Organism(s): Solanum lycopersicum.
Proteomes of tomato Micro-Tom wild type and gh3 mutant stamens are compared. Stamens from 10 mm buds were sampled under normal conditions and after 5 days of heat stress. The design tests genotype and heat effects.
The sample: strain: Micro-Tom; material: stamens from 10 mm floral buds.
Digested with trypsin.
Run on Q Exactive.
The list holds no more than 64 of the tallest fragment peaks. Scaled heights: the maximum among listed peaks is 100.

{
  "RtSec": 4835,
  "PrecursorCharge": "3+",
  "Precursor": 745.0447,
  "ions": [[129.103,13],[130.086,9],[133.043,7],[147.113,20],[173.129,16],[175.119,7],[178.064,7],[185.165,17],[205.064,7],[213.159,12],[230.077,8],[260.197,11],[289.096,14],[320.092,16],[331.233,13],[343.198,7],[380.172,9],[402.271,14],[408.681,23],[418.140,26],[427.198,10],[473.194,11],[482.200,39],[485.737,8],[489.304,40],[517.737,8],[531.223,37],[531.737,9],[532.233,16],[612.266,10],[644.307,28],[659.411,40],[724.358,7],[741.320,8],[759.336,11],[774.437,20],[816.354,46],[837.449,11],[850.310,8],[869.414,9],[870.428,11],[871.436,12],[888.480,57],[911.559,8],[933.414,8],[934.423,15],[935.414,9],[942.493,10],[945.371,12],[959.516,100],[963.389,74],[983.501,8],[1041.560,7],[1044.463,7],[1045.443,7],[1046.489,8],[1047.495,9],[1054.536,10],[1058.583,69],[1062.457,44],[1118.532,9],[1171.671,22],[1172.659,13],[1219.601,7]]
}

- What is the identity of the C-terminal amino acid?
  Lysine (K).

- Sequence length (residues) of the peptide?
  21 residues long.

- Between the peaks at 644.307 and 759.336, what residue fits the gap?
  A residue mass of 115.027, that of aspartate (D), matches the observed gap of 115.029.

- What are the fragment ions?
  147.11: y1 +K | 260.20: y2 +I | 331.23: y3 +A | 402.27: y4 +A | 489.30: y5 +S | 659.41: y7 +GI | 774.44: y8 +D | 888.48: y9 +N | 959.52: y10 +A | 1058.58: y11 +V | 1171.67: y12 +L | 289.10: b2 +C[+57.0215]Q | 418.14: b3 +E | 531.22: b4 +L | 644.31: b5 +I | 759.34: b6 +D | 816.35: b7 +G | 963.39: b8 +M[+15.9949] | 1062.46: b9 +V | 129.10: y1-H2O | 130.09: y1-NH3 | 942.49: y10-NH3 | 1041.56: y11-NH3 | 741.32: b6-H2O | 945.37: b8-H2O | 1045.44: b9-NH3 | 133.04: a1 | 185.17: int(VL-CO) | 205.06: int(GM[+15.9949]) | 213.16: int(VL) | 230.08: int(ND) | 320.09: int(DGM[+15.9949]) | 343.20: int(ISAA)

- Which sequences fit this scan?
  C[+57.0215]QELIDGM[+15.9949]VLVANDGISAAIK
How sure: 99%

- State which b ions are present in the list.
  b2, b3, b4, b5, b6, b7, b8 and b9.

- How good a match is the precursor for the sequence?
  Calculated m/z 745.0449 implies an error of -0.3 ppm.